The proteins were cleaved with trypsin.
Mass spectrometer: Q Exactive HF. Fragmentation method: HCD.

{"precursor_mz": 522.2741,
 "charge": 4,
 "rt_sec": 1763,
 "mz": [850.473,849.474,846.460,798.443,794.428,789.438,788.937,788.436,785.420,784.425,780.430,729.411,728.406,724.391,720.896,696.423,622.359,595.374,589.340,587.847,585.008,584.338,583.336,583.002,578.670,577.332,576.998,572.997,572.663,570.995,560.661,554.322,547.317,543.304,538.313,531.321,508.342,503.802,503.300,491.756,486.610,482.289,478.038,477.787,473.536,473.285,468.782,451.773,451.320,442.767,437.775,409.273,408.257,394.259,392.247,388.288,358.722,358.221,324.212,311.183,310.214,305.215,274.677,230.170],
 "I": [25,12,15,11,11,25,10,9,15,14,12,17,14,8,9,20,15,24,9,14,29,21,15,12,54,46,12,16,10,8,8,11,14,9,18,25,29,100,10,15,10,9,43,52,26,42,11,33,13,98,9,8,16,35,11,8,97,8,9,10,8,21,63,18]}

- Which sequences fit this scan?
  [+304.2071]-SRVS[+79.9663]VS[+79.9663]PGRTSGK[+304.2071]
Probability correct: 99%

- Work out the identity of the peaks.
  274.68 (b2++), 305.22 (intact tag), 311.18 (PGR internal), 324.21 (b3++), 358.72 (b4-H3PO4++), 392.25 (b1), 408.26 (b5-H3PO4++), 451.32 (y1), 491.76 (b6-H3PO4++), 503.80 (y7++), 508.34 (y2), 531.32 (b2-NH3), 538.31 (y8-H3PO4++), 587.85 (y9-H3PO4++), 595.37 (y3), 696.42 (y4)

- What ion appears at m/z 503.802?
  The ion at m/z 503.802 is y7++, corresponding to the last 7 residues (PGRTSGK), charge 2+.